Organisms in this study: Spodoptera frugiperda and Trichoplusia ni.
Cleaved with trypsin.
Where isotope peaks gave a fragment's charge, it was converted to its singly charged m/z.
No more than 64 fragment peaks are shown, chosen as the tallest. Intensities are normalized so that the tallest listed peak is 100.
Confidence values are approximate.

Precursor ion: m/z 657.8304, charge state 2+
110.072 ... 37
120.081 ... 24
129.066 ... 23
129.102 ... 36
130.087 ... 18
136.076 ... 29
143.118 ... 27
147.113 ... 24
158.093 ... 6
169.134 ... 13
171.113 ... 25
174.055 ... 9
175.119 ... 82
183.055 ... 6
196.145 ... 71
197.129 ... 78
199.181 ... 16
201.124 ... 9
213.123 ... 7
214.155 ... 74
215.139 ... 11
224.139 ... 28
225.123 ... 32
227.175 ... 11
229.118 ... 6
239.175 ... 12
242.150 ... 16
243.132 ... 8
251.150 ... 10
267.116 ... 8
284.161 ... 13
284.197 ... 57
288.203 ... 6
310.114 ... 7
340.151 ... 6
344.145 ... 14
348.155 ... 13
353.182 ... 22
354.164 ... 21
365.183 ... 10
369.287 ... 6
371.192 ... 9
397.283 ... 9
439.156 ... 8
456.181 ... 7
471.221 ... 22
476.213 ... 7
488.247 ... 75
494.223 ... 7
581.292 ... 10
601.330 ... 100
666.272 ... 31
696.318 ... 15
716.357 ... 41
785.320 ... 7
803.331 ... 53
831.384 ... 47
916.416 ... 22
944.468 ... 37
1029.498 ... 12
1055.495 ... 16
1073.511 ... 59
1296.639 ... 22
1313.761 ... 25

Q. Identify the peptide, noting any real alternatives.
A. QIELDDLPTDR (99%)

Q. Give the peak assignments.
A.
175.119  y1 +R
488.247  y4 +PTD
601.330  y5 +L
716.357  y6 +D
831.384  y7 +D
944.468  y8 +L
1073.511  y9 +E
242.150  b2 +QI
371.192  b3 +E
158.093  y1-NH3
471.221  y4-NH3
1055.495  y9-H2O
224.139  b2-H2O
225.123  b2-NH3
353.182  b3-H2O
354.164  b3-NH3
581.292  b5-H2O
696.318  b6-H2O
214.155  a2
201.124  internal LD-CO
215.139  internal IE-CO
229.118  internal LD
243.132  internal IE
344.145  internal LDD

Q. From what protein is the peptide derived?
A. DNA-directed RNA polymerase subunit (LOC118268830, A0A9R0D404, Spodoptera frugiperda), residues 1083 to 1093 (not unique: other genes encoding it, 2).

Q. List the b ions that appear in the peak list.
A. b2 and b3.

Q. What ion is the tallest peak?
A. Peak at m/z 601.330, assigned y5: the last 5 residues (LPTDR), charge 1+.

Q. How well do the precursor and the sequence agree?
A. Against the calculated m/z of 657.8304, the error is 0.0 ppm.